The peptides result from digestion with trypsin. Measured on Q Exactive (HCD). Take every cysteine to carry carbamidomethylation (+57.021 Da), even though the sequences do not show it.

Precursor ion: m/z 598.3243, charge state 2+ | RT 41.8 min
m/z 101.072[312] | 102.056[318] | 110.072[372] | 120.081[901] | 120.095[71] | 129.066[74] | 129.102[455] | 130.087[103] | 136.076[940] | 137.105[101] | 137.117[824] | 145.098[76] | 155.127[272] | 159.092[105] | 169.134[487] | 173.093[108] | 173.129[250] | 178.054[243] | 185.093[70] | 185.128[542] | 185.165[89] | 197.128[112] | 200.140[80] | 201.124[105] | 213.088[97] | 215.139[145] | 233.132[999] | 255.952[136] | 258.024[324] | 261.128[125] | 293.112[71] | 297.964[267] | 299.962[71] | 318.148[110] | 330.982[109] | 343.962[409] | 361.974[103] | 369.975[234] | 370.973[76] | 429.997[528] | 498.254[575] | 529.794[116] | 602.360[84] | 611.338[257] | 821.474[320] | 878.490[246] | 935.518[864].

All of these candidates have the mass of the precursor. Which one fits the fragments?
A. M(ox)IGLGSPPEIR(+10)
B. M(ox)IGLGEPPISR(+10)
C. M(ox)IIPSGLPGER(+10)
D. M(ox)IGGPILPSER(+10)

Option: D; peptide: M(ox)IGGPILPSER(+10).

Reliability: 99%
Fragment matches: 102.056 [E immonium], 185.128 [y(1)], 197.128 [b(2)-CH4SO], 233.132 [a(2)], 261.128 [b(2)], 318.148 [b(3)], 498.254 [y(4)], 611.338 [y(5)], 821.474 [y(7)], 878.490 [y(8)], 935.518 [y(9)]